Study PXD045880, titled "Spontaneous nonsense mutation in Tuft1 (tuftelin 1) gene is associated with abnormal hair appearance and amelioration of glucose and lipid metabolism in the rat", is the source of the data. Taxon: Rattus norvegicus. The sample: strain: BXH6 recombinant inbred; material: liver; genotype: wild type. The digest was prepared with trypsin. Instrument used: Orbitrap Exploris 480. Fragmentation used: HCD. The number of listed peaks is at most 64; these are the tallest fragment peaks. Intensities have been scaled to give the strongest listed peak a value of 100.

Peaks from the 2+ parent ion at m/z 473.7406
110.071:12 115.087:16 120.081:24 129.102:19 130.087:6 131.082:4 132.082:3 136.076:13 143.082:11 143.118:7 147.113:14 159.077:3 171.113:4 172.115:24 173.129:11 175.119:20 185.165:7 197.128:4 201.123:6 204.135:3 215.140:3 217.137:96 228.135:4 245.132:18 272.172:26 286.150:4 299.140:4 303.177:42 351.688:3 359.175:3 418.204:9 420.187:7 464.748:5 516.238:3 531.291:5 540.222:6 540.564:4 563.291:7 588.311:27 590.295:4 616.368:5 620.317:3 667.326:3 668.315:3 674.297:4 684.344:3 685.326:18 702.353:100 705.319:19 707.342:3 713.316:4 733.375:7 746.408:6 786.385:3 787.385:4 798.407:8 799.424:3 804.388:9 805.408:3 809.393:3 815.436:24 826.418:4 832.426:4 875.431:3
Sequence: MLNGLDQR (prob. 0.90)
Modifications: none | Calculated monoisotopic mass: 945.4702 Da | Error: -3.8 ppm | Intensity explained: 53% | Bonds covered: 7 of 7 | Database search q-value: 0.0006 | Measured neutral mass: 945.467 Da
Peak annotations:
702.353  y6
217.137  a2
303.177  y2
588.311  y5
815.436  y7
175.119  y1
245.132  b2
685.326  y6-NH3
418.204  y3
798.407  y7-NH3
143.118  GL-CO internal
531.291  y4
171.113  GL internal
286.150  y2-NH3
228.135  LN internal
684.344  y6-H2O
359.175  b3